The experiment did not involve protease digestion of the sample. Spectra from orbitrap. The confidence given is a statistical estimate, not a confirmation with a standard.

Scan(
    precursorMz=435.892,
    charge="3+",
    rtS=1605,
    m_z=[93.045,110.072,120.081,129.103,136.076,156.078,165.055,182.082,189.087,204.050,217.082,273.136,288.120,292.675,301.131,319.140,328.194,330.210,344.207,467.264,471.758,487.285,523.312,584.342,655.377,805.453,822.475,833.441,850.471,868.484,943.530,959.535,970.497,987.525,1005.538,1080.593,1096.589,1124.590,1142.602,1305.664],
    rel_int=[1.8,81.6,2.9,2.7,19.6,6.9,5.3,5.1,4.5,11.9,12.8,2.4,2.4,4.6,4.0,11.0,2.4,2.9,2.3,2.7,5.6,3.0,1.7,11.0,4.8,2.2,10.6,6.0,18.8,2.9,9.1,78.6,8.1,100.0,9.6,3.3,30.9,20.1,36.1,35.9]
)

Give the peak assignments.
{"110.072": "imm. H", "120.081": "imm. F", "136.076": "imm. Y", "182.082": "y1", "301.131": "y2-H2O", "319.140": "y2", "344.207": "b5^2+", "523.312": "b4-NH3", "822.475": "a6", "833.441": "b6-NH3", "850.471": "b6", "959.535": "a7", "970.497": "b7-NH3", "987.525": "b7", "1096.589": "a8", "1124.590": "b8", "1305.664": "p"}

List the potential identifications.
1. RLRNFYHHY (confidence 99%)